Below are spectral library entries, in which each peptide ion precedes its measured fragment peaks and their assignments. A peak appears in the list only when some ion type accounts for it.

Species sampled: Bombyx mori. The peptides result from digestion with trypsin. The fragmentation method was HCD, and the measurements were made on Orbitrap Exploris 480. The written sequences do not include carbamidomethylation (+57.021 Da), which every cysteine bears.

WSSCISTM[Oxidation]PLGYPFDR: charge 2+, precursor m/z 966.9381
159.09: 4299 (immonium W); 175.12: 4358 (y1); 246.13: 1166 (a2); 248.07: 1598 (int(SC)); 256.11: 471 (b2-18); 274.12: 1681 (b2); 290.15: 364 (y2); 317.09: 445 (int(SSC-18))
335.10: 662 (int(SSC)); 343.14: 1791 (b3-18); 361.15: 1206 (b3); 448.19: 512 (int(SSCI)); 493.19: 396 (a4); 503.17: 702 (b4-18); 517.24: 887 (y4-17); 521.18: 590 (b4)
534.27: 6226 (y4); 606.27: 564 (a5); 634.27: 431 (b5); 697.33: 1118 (y5); 754.35: 3301 (y6); 867.44: 506 (y7); 934.94: 676 (p-64^2); 947.47: 359 (y8-17)
964.49: 10000 (y8); 1047.53: 1498 (y9-64); 1111.53: 1411 (y9); 1148.58: 1835 (y10-64); 1212.58: 1271 (y10); 1235.61: 5649 (y11-64); 1299.61: 3401 (y11); 1348.70: 1323 (y12-64)
1412.70: 818 (y12); 1508.73: 687 (y13-64); 1595.76: 847 (y14-64); 1682.80: 520 (y15-64)
Assignment confidence: 0.99